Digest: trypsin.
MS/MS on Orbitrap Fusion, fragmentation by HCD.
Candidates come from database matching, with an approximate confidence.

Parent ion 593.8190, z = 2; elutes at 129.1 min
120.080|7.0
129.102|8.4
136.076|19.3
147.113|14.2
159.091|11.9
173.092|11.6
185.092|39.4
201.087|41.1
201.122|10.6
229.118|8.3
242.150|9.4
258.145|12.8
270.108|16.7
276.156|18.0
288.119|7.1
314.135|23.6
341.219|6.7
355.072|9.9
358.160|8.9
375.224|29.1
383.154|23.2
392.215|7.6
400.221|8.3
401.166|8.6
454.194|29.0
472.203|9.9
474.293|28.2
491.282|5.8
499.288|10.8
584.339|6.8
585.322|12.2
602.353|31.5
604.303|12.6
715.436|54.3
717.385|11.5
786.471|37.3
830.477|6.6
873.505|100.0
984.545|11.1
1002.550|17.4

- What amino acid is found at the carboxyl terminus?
  K, lysine.

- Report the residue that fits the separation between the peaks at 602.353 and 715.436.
  It works out to 113.083, which fits leucine or isoleucine (L/I) (residue mass 113.084).

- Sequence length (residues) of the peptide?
  11 residues in total.

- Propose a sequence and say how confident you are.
  - [Acetyl]-AAESALQVVEK (99%)

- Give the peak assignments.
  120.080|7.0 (n/a)
129.102|8.4 (y1-H2O)
136.076|19.3 (n/a)
147.113|14.2 (y1)
159.091|11.9 (n/a)
173.092|11.6 (int. AE-CO)
185.092|39.4 (b2)
201.087|41.1 (int. AE)
201.122|10.6 (int. VE-CO)
229.118|8.3 (int. VE)
242.150|9.4 (int. LQ)
258.145|12.8 (y2-H2O)
270.108|16.7 (int. AES-H2O)
276.156|18.0 (y2)
288.119|7.1 (int. AES)
314.135|23.6 (b3)
341.219|6.7 (int. LQV)
355.072|9.9 (n/a)
358.160|8.9 (n/a)
375.224|29.1 (y3)
383.154|23.2 (b4-H2O)
392.215|7.6 (n/a)
400.221|8.3 (int. SALQ)
401.166|8.6 (b4)
454.194|29.0 (b5-H2O)
472.203|9.9 (b5)
474.293|28.2 (y4)
491.282|5.8 (n/a)
499.288|10.8 (n/a)
584.339|6.8 (y5-H2O)
585.322|12.2 (y5-NH3)
602.353|31.5 (y5)
604.303|12.6 (n/a)
715.436|54.3 (y6)
717.385|11.5 (n/a)
786.471|37.3 (y7)
830.477|6.6 (n/a)
873.505|100.0 (y8)
984.545|11.1 (y9-H2O)
1002.550|17.4 (y9)

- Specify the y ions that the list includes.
  y1, y2, y3, y4, y5, y6, y7, y8 and y9.

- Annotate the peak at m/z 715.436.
  The ion observed at m/z 715.436 is y6. It represents the last 6 residues (LQVVEK), charge 1+.

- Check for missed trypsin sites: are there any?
  None.